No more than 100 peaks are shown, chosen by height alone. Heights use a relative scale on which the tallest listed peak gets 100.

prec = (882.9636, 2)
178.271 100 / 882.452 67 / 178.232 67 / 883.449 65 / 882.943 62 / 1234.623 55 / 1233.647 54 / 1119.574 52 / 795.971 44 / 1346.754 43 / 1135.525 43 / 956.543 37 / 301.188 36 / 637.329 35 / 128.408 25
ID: LASM[Oxidation]LNYNLESLVGPK - 90%
Calculated monoisotopic mass: 1763.9128 Da
Mass error: -0.1 ppm
Matched intensity: 22%
Bond coverage: 4 of 15
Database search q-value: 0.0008
Stretches of unproven order: L1-M4, N6-Y7, N8-V13, G14-K16
Peak identities: 1233.647 y11, 1346.754 y12, 956.543 y9, 301.188 y3

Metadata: Sample conditions: organism: Saccharomyces cerevisiae. Enzymatic digestion was performed using trypsin. Fragmentation mode: HCD.